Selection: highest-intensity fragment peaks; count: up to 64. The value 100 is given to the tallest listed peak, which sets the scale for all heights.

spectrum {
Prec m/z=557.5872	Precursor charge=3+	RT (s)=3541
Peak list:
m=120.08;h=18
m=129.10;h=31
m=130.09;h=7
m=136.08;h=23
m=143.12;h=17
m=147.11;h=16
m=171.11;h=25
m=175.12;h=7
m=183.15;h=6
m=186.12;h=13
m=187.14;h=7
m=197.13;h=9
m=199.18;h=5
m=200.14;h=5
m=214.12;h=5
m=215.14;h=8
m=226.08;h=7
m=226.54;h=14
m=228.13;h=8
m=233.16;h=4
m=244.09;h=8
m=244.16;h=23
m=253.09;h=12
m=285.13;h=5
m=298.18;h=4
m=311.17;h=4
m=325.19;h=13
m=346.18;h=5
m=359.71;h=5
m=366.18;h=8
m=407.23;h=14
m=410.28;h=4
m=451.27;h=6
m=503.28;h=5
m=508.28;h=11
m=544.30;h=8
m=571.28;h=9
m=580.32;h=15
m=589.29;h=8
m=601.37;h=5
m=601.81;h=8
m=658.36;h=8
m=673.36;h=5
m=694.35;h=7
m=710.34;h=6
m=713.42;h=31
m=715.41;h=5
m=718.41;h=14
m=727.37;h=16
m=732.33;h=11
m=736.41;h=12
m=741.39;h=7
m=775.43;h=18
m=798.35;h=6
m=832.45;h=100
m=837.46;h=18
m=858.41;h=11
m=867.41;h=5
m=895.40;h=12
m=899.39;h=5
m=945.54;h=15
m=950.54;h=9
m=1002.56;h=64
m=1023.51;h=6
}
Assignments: 136.08 is imm Y; 175.12 is y(1); 451.27 is y(3); 580.32 is y(4); 694.35 is y(5); 1023.51 is y(8)
Top hit: MDYTHDTLNEYIR
Est. probability: 90%
Modified residues: none
Elemental formula: C72H107N19O25S
Share of listed intensity explained: 8%
Bond coverage: 5 of 12
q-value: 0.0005
Precursor neutral mass: 1669.740 Da
Residues whose order the peaks leave open: M1-H5, D6-L8, Y11-I12
Further peaks fit a co-eluting peptide: IGIGGPITYPK, 2+, precursor 558.33. Ions: 147.11 is y(1); 171.11 is b(2); 244.16 is y(2); 407.23 is y(3); 508.28 is y(4); 718.41 is y(6); 775.43 is y(7); 832.45 is y(8); 1002.56 is y(10)

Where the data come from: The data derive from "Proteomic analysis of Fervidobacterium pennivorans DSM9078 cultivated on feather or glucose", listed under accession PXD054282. Sample organism: Fervidobacterium pennivorans DSM 9078. Conditions of this sample: strain: DSM 9078; genome: CP003260. The peptides come from proteins digested with trypsin. Spectra from Orbitrap Exploris 480.